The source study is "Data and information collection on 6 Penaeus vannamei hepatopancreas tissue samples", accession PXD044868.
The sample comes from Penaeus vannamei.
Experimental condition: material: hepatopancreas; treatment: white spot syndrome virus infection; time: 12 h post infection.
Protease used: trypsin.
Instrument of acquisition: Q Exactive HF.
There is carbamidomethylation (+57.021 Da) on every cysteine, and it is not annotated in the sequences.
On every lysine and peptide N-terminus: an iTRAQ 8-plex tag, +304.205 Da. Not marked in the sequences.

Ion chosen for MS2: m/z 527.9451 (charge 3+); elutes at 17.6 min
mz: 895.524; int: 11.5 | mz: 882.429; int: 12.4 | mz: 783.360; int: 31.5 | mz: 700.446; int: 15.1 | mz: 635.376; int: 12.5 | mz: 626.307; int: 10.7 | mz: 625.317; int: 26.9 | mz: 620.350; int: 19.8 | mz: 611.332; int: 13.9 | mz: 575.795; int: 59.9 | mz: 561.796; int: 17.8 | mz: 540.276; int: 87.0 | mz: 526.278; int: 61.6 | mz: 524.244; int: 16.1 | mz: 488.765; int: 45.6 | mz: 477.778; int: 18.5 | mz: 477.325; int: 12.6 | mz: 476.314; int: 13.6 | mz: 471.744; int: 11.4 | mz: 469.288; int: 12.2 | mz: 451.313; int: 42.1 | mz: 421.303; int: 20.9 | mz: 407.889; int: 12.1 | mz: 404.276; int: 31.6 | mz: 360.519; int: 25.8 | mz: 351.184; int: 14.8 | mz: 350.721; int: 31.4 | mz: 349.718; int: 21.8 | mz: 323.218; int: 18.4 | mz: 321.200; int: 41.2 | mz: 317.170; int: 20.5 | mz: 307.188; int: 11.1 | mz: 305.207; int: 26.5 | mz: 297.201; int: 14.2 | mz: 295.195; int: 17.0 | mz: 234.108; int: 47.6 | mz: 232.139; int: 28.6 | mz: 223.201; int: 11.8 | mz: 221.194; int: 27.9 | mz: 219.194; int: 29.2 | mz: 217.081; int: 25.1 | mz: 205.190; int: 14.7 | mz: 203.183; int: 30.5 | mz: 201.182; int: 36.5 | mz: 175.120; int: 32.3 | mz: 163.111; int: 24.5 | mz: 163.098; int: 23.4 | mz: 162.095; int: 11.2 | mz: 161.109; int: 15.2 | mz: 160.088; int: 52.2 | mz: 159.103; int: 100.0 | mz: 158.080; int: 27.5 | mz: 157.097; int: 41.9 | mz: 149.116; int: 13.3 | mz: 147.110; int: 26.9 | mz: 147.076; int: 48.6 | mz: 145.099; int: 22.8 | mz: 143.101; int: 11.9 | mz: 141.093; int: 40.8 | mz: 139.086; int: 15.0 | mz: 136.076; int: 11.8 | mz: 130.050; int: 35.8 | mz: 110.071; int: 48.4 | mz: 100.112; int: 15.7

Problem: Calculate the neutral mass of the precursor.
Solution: Applying (m/z − 1.00728) × 3 yields 1580.813 Da.

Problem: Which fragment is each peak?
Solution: 147.076 y1 +Q | 234.108 y2 +S | 404.276 b1 +V | 620.350 b3 +TD | 471.744 b6++ +HQG | 540.276 b7++ +H | 575.795 b8++ +A | 625.317 b9++ +V | 130.050 y1-NH3 | 217.081 y2-NH3 | 477.325 a2 | 110.071 imm. H

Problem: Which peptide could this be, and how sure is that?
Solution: VTDHQGHAVVSQ - high

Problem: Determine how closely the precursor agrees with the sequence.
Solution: With a calculated m/z of 527.9477, the error comes to -5.0 ppm.

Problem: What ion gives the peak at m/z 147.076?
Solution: The ion observed at m/z 147.076 is y1. It represents the last residue (Q), charge 1+.

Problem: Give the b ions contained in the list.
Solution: b1, b3, b6, b7, b8 and b9.